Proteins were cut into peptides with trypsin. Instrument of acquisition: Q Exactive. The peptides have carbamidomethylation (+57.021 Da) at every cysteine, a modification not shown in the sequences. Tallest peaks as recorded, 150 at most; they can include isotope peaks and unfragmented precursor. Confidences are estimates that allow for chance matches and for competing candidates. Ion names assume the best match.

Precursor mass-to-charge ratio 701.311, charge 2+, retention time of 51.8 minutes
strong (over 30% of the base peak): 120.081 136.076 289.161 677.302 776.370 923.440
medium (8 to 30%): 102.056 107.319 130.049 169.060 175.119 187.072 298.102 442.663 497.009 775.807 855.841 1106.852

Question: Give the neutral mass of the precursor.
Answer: First m/z − 1.00728, then × 2: 1400.607 Da.

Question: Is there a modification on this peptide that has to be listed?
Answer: Negative.

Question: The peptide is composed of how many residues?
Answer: Residues: 11.

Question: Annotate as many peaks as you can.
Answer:
  175.12 y1 +R
  289.16 y2 +N
  677.30 y5 +LCD
  776.37 y6 +V
  923.44 y7 +F
  187.07 b2 +EG
  169.06 b2-H2O
  298.10 b3-H2O
  102.06 a1
  120.08 immonium F
  136.08 immonium Y

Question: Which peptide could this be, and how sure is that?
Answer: EGEYFVLCDNR
How sure: 99%